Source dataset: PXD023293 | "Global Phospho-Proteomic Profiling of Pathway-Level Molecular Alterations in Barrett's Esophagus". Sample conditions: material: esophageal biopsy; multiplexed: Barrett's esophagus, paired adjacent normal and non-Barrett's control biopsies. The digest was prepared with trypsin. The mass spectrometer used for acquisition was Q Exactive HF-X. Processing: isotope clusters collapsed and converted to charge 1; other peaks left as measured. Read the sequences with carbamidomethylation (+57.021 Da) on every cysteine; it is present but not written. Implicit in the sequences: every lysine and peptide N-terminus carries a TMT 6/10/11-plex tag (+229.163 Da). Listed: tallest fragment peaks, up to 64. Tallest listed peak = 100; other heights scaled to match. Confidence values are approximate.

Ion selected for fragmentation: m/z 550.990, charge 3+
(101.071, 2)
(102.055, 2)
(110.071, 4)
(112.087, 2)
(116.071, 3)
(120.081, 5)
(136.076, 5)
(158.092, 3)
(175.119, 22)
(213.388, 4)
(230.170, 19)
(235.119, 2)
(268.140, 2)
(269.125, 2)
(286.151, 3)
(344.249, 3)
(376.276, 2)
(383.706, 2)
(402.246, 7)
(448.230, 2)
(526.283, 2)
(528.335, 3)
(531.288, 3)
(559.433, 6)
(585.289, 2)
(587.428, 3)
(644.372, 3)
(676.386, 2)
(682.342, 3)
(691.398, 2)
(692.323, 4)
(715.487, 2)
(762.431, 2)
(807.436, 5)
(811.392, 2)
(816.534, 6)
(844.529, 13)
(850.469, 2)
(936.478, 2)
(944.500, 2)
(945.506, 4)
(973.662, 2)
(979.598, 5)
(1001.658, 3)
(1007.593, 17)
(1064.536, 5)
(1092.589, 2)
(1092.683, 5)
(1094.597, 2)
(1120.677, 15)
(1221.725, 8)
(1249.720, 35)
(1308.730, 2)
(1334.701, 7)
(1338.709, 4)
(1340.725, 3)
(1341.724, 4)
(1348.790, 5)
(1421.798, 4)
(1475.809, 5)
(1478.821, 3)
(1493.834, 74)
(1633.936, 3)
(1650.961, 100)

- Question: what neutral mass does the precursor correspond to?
  (m/z − 1.00728) × 3 = 1649.948 Da.

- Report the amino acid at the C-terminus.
  R (arginine).

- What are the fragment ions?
  * 175.119 = y1 +R
* 402.246 = y3 +VQ
* 531.288 = y4 +E
* 644.372 = y5 +L
* 807.436 = y6 +Y
* 936.478 = y7 +E
* 1064.536 = y8 +Q
* 587.428 = b1 +K
* 715.487 = b2 +Q
* 844.529 = b3 +E
* 1007.593 = b4 +Y
* 1120.677 = b5 +L
* 1249.720 = b6 +E
* 1348.790 = b7 +V
* 158.092 = y1-NH3
* 286.151 = y2-NH3
* 559.433 = a1
* 816.534 = a3
* 979.598 = a4
* 1092.683 = a5
* 1221.725 = a6
* 1650.961 = prec
* 101.071 = imm Q
* 102.055 = imm E
* 112.087 = imm R-NH3
* 136.076 = imm Y
* 230.170 = whole tag

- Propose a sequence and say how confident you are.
  1. KQEYLEVQR | 0.99

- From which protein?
  Hepatocyte growth factor-regulated tyrosine kinase substrate (HGS, O14964), residues 521 to 529.

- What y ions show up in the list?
  y1, y3, y4, y5, y6, y7 and y8.

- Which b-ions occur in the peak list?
  b1, b2, b3, b4, b5, b6 and b7.

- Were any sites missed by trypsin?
  Yes; the enzyme missed 1, after K1.